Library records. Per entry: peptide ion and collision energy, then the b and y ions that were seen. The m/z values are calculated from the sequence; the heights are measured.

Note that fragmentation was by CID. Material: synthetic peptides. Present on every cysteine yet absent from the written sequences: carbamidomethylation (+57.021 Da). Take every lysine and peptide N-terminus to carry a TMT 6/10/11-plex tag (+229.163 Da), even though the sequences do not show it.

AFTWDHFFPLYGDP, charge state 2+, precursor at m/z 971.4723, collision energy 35
546.761: I = 2 (y(9)^2)
567.782: I = 4 (b(7)^2)
604.275: I = 1 (y(10)^2)
641.316: I = 19 (b(8)^2)
661.319: I = 14 (y(6))
689.843: I = 5 (b(9)^2)
746.385: I = 16 (b(10)^2)
747.838: I = 2 (y(12)^2)
808.388: I = 6 (y(7))
827.916: I = 15 (b(11)^2)
850.430: I = 6 (b(5))
856.427: I = 16 (b(12)^2)
913.941: I = 100 (b(13)^2)
955.456: I = 1 (y(8))
987.489: I = 6 (b(6))
1092.515: I = 2 (y(9))
1134.557: I = 10 (b(7))
1281.625: I = 29 (b(8))

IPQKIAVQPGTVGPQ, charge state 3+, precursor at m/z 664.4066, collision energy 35
244.129: I = 13 (y(2))
301.151: I = 24 (y(3))
343.254: I = 5 (b(1))
400.219: I = 6 (y(4))
463.315: I = 3 (b(4)^2)
501.267: I = 2 (y(5))
519.857: I = 3 (b(5)^2)
555.376: I = 6 (b(6)^2)
558.288: I = 4 (y(6))
604.910: I = 22 (b(7)^2)
668.939: I = 11 (b(8)^2)
745.977: I = 5 (b(10)^2)
783.400: I = 7 (y(8))
796.500: I = 39 (b(11)^2)
824.983: I = 4 (y(14)^2)
846.035: I = 92 (b(12)^2)
874.545: I = 100 (b(13)^2)
882.468: I = 1 (y(9))
923.072: I = 1 (b(14)^2)
953.505: I = 1 (y(10))

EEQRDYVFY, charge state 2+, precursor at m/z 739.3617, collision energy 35
329.150: I = 12 (y(2))
359.213: I = 11 (b(1))
386.711: I = 8 (b(4)^2)
444.225: I = 83 (b(5)^2)
488.255: I = 31 (b(2))
525.756: I = 26 (b(6)^2)
575.291: I = 54 (b(7)^2)
591.281: I = 2 (y(4))
616.314: I = 6 (b(3))
648.825: I = 100 (b(8)^2)
772.415: I = 2 (b(4))
862.409: I = 3 (y(6))
887.442: I = 12 (b(5))
990.468: I = 29 (y(7))
1050.505: I = 6 (b(6))
1119.510: I = 9 (y(8))
1149.574: I = 18 (b(7))
1296.642: I = 2 (b(8))

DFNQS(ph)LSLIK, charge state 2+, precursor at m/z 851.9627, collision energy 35
345.197: I = 29 (b(1))
376.276: I = 100 (y(1))
401.784: I = 1 (y(5)^2)
485.283: I = 5 (y(6)^2)
489.360: I = 34 (y(2))
492.266: I = 12 (b(2))
549.312: I = 5 (y(7)^2)
602.444: I = 21 (y(3))
606.308: I = 21 (b(3))
679.868: I = 5 (y(9)^2)
689.476: I = 48 (y(4))
734.367: I = 30 (b(4))
901.365: I = 3 (b(5))
969.558: I = 11 (y(6))
1014.450: I = 3 (b(6))
1097.617: I = 1 (y(7))
1101.482: I = 5 (b(7))
1211.660: I = 7 (y(8))
1214.566: I = 7 (b(8))
1327.650: I = 32 (b(9))
1358.728: I = 14 (y(9))

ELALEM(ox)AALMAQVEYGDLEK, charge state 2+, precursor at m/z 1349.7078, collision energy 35
472.297: I = 14 (b(2))
505.318: I = 10 (y(2))
543.334: I = 33 (b(3))
618.402: I = 67 (y(3))
656.418: I = 33 (b(4))
733.429: I = 10 (y(4))
785.461: I = 43 (b(5))
790.451: I = 33 (y(5))
932.496: I = 24 (b(6))
953.514: I = 52 (y(6))
1003.533: I = 33 (b(7))
1074.570: I = 71 (b(8))
1082.557: I = 48 (y(7))
1181.625: I = 67 (y(8))
1187.654: I = 71 (b(9))
1309.684: I = 71 (y(9))
1318.695: I = 100 (b(10))
1380.721: I = 100 (y(10))
1389.732: I = 24 (b(11))
1511.761: I = 86 (y(11))
1517.791: I = 19 (b(12))
1616.859: I = 24 (b(13))
1624.845: I = 52 (y(12))
1695.882: I = 43 (y(13))
1745.901: I = 10 (b(14))
1766.920: I = 19 (y(14))
1908.965: I = 5 (b(15))
1913.955: I = 10 (y(15))